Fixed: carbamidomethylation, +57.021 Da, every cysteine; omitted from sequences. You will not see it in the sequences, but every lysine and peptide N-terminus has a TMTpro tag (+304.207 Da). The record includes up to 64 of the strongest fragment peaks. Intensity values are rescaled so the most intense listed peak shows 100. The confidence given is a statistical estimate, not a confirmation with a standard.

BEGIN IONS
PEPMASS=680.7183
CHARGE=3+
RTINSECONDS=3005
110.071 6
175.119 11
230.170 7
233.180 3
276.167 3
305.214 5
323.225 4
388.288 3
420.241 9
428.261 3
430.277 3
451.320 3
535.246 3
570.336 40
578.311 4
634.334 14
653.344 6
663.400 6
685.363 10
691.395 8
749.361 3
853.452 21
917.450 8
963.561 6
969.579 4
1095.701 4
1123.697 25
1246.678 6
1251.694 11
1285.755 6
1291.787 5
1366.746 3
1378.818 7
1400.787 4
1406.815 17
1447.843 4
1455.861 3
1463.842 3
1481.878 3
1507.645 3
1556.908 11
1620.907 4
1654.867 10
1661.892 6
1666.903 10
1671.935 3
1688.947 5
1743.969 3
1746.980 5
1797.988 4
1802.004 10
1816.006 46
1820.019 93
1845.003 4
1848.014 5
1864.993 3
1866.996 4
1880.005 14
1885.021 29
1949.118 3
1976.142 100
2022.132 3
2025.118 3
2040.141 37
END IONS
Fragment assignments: 175.12 = y_1 | 430.28 = y_4 | 634.33 = y_6 | 749.36 = y_7 | 917.45 = y_9 | 1620.91 = y_13 | 420.24 = b_1 | 578.31 = b_3 | 691.40 = b_4 | 1123.70 = b_5 | 1291.79 = b_7 | 1406.82 = b_8 | 1463.84 = b_9 | 570.34 = y_6-CH4SO | 685.36 = y_7-CH4SO | 853.45 = y_9-CH4SO | 1285.76 = y_10-CH4SO | 1455.86 = y_12-CH4SO | 1556.91 = y_13-CH4SO | 1688.95 = b_12-CH4SO | 1848.01 = b_13-H2O | 663.40 = a_4 | 1095.70 = a_5 | 1378.82 = a_8 | 2040.14 = parent | 305.21 = intact tag
Possible peptides:
#1 DTGIKPAN(+0.98)GM(+15.99)AAIR, almost certain, 99%
Mods: deamidation on N8 and oxidation on M10; Chemical formula: C75[13C]14H152N20[15N]4O27S; Calculated monoisotopic mass: 2039.1331 Da; Precursor error: +0.0 ppm; Backbone bonds with an ion: 9 of 13; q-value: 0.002; Protein's organism: Rattus norvegicus

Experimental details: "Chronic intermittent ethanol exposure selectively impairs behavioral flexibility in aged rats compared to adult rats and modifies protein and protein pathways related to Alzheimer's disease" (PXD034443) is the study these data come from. The sample analysed here came from Rattus norvegicus. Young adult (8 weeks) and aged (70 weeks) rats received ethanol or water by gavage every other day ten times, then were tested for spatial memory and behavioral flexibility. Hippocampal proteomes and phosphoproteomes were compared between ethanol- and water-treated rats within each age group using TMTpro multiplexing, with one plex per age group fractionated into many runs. Recorded for this sample: material: hippocampus; time: young adult (8 weeks old at start); tmt mix: ethanol gavage and water gavage rats; fraction: 1. The peptides result from digestion with trypsin. The peptides were measured on Q Exactive HF.